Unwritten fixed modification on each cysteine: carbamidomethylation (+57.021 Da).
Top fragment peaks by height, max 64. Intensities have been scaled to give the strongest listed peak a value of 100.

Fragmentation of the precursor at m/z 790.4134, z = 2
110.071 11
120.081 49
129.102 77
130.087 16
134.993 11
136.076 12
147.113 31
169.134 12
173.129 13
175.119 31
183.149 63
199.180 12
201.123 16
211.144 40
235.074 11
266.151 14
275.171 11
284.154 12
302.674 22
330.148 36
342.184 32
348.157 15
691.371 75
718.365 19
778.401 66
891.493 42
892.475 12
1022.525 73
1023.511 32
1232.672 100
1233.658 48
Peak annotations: 147.113: y1 +K; 275.171: y2 +Q; 691.371: y6; 778.401: y7 +S; 891.493: y8 +I; 1022.525: y9 +M; 1232.672: y11 +PI; 201.123: b2 +IS; 348.157: b3 +M[Oxidation]; 129.102: y1-H2O; 130.087: y1-NH3; 330.148: b3-H2O; 173.129: a2; 183.149: internal-PI-CO; 211.144: internal-PI; 235.074: internal-SM[Oxidation]; 342.184: internal-PIM; 120.081: immonium F
Candidates:
1. ISM[Oxidation]PIMISPTAFQK	firm
Elemental formula: C71H118N16O20S2; Calculated mass: 1578.8150 Da; Bonds covered: 8 of 13; Measured neutral mass: 1578.812 Da; Stretches of unproven order: I1-S2, P4-I5, P9-F12

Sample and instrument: The analysed material came from Brachypodium distachyon. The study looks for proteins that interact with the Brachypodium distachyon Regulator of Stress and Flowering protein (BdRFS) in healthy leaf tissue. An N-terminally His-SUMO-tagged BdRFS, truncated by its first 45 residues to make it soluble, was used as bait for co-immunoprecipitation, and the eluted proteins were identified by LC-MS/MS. Experimental condition: material: leaf; health: healthy; extract: co-immunoprecipitation eluate, in-gel trypsin digest. Digest: trypsin. The mass spectrometer was Q Exactive HF. The peak lists were processed by MaxQuant, which moves fragments of known charge to their 1+ m/z.